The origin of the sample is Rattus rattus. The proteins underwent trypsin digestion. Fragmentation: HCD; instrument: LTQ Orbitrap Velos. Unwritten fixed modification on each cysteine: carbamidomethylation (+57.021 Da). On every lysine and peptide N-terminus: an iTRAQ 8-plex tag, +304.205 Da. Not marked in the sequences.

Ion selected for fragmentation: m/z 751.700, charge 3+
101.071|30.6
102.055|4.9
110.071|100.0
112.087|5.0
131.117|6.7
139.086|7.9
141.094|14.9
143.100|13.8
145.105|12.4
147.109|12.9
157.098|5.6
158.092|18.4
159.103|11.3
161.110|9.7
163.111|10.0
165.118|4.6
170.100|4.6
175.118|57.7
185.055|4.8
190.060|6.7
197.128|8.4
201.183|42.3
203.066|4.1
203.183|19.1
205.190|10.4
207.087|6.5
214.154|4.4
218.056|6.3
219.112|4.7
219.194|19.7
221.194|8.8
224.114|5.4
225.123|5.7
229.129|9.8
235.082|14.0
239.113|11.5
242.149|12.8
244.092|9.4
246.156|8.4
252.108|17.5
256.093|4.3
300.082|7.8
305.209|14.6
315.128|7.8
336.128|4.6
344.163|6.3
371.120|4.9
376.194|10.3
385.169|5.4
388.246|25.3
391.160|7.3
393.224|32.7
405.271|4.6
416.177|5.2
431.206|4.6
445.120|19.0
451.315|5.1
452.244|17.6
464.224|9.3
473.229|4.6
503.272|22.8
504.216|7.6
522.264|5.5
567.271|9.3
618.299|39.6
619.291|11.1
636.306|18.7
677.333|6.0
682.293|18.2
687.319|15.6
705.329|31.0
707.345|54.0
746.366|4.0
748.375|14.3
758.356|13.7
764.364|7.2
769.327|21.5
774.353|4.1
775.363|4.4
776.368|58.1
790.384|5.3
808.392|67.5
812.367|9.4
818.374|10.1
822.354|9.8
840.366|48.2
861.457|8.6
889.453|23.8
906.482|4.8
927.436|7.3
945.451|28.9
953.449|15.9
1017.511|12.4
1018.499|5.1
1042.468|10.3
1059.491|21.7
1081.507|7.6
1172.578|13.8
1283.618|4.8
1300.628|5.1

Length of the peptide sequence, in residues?
It has 17 residues.

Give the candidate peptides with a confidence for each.
M(ox)DDSALQLNHTANEFAR
Chance of being right: 99%

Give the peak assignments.
101.071 imm(Q), 102.055 imm(E), 110.071 imm(H), 112.087 imm(R-NH3), 158.092 y1-NH3, 175.118 y1, 185.055 internal DS-H2O, 203.066 internal DS, 214.154 internal LQ-CO, 219.112 internal FA, 224.114 internal NH-CO, 229.129 y2-NH3, 239.113 internal HT, 242.149 internal LQ, 244.092 internal NE, 246.156 y2, 252.108 internal NH, 305.209 whole tag, 315.128 internal ANE, 376.194 y3-NH3, 391.160 internal NEF, 393.224 y3, 416.177 internal TANE, 452.244 b1, 464.224 y8-H2O^2, 473.229 y8^2, 503.272 b2-CH4SO, 522.264 y4, 567.271 b2, 618.299 y5-H2O, 636.306 y5, 682.293 b3, 705.329 b4-CH4SO, 707.345 y6, 769.327 b4, 776.368 b5-CH4SO, 790.384 y7-H2O, 808.392 y7, 812.367 a5, 822.354 b5-H2O, 840.366 b5, 889.453 b6-CH4SO, 927.436 y8-H2O, 945.451 y8, 953.449 b6, 1017.511 b7-CH4SO, 1018.499 b7-CH4SO 13C, 1042.468 y9-NH3, 1059.491 y9, 1081.507 b7, 1172.578 y10, 1283.618 y11-NH3, 1300.628 y11

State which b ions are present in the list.
b1, b2, b3, b4, b5, b6 and b7.

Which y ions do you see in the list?
y1, y2, y3, y4, y5, y6, y7, y8, y9, y10 and y11.

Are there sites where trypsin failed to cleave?
No.